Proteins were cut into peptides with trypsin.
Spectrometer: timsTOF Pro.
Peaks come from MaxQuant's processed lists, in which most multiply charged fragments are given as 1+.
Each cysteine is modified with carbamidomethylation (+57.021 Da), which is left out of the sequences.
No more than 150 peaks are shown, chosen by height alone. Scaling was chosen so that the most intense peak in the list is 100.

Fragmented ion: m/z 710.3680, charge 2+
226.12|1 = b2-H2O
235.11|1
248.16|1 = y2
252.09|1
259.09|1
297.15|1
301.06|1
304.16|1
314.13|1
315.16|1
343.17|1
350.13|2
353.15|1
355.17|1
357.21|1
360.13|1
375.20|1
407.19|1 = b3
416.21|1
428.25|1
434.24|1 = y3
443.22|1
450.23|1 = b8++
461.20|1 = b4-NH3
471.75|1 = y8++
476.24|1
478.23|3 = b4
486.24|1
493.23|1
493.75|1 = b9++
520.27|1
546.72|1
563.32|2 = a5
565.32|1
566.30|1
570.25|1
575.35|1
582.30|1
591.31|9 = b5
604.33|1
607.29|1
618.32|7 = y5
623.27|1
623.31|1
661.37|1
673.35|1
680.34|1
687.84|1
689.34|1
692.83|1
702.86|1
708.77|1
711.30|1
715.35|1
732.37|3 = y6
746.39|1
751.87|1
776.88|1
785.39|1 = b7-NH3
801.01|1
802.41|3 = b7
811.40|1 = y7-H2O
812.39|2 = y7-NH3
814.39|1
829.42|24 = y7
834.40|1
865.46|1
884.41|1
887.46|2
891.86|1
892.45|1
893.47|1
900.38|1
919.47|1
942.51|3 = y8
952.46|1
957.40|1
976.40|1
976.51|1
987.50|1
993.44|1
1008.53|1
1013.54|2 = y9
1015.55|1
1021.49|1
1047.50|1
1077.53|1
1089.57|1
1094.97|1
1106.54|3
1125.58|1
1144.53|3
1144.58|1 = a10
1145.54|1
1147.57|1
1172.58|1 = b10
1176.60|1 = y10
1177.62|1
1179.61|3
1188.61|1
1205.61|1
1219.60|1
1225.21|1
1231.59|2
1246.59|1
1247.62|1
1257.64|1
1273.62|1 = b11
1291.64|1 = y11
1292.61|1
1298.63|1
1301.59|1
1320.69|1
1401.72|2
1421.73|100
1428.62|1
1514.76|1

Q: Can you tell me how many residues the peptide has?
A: Number of residues: 12.

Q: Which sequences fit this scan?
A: KDYALPNPSWTK
Confidence in the match: confident
Other possibilities: none found

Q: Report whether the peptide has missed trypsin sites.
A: Uncut after K1; total 1.

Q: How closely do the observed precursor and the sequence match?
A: From the calculated m/z, 710.3670, an error of +1.4 ppm follows.

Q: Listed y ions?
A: y2, y3, y5, y6, y7, y8, y9, y10 and y11.

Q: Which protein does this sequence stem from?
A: Acyl-coenzyme A thioesterase THEM4 (Them4, Q3UUI3), residues 35 to 46.